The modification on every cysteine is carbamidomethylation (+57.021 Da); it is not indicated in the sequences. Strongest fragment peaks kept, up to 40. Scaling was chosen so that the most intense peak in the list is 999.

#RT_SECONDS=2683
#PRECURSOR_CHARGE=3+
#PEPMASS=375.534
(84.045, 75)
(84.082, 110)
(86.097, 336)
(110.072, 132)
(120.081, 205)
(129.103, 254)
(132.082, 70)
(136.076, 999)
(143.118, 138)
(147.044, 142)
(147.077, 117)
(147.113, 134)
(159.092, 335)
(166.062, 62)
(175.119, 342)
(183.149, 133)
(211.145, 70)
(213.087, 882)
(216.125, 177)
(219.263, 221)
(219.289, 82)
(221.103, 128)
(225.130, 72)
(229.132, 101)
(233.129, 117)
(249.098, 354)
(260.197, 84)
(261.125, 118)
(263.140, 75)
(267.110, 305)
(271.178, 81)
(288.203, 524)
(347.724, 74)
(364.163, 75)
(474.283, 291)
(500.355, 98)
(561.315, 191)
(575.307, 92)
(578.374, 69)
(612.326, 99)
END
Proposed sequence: EHPLSSWIR (near certain)
Monoisotopic mass: 1123.5774 Da
Intensity explained: 39%
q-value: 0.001
From protein: Bent, isoform F (bt, D1YSG0)
Protein positions: 7877-7885
Organism: Drosophila melanogaster
Measured neutral mass: 1123.580 Da
Order not fixed by the main ion series: E1-H2, L4-S5
Peak identities:
84.045 imm E-H2O
86.097 imm L/I
110.072 imm H
159.092 imm W
175.119 y1
229.132 y3-NH3 2+
249.098 b2-H2O
267.110 b2
271.178 y2-NH3
288.203 y2
364.163 b3
474.283 y3
561.315 y4

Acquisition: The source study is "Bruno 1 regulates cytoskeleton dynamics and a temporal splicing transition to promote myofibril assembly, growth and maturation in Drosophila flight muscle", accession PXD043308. The sample is from Drosophila melanogaster. The protein sample was treated with trypsin for digestion. Which instrument and fragmentation? Q Exactive HF and HCD.